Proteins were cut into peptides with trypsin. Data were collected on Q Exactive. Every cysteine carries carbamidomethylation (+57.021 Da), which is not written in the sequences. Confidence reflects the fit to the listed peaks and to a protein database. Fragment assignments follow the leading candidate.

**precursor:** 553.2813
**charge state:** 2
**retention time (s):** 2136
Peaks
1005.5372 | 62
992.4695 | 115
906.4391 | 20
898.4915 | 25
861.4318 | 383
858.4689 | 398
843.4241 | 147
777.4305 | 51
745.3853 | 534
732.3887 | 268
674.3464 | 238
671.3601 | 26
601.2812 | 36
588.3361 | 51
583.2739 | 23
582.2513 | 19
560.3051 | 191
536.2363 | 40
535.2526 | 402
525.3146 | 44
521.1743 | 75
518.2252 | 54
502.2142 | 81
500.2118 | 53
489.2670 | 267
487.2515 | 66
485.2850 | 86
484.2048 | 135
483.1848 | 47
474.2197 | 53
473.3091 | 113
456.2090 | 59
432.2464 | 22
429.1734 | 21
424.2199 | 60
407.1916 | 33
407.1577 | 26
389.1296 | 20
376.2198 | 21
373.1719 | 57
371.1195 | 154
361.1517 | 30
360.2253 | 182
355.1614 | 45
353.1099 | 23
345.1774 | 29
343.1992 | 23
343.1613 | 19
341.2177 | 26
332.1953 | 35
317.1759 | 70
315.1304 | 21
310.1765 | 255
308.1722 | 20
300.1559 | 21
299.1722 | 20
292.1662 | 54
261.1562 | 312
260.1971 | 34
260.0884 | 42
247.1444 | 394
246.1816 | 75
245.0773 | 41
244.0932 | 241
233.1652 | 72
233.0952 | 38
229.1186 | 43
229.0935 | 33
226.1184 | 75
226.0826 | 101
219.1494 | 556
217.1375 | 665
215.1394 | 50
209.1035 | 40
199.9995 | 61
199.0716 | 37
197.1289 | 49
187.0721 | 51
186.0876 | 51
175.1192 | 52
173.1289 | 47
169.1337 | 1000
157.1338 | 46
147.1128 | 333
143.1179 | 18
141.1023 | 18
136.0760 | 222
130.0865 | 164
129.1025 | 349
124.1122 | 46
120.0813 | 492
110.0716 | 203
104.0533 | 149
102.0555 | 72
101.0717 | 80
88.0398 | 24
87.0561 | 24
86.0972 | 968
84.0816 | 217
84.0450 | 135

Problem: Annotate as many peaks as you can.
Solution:
| m/z | ion |
|---|---|
| 147.1128 | y1 +K |
| 261.1562 | y2 +N |
| 360.2253 | y3 +V |
| 473.3091 | y4 +L |
| 588.3361 | y5 +D |
| 732.3887 | y7 +GS |
| 861.4318 | y8 +Q(deam) |
| 992.4695 | y9 +M |
| 518.2252 | b5 |
| 129.1025 | y1-H2O |
| 130.0865 | y1-NH3 |
| 343.1992 | y3-NH3 |
| 843.4241 | y8-H2O |
| 217.1375 | a2 |
| 260.0884 | int. GSD |
| 373.1719 | int. GSDL |
| 389.1296 | int. Q(deam)GSD |
| 84.0816 | immonium K-NH3 |
| 86.0972 | immonium L/I |
| 87.0561 | immonium N |
| 88.0398 | immonium D |
| 104.0533 | immonium M |

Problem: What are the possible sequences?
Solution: LMQ(deam)GSDLVNK (confident, 99%)

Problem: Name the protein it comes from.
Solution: CoA transferase subunit A (FUT82_03415, A0AAE6M768, Treponema phagedenis), residues 125 to 134; number of other genes with the same peptide: 1.

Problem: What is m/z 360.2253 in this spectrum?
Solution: mz=360.2253; ion=y3; description=the last 3 residues (VNK), charge 1+

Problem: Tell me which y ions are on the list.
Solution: y1, y2, y3, y4, y5, y7, y8 and y9.

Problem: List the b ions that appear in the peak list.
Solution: b5.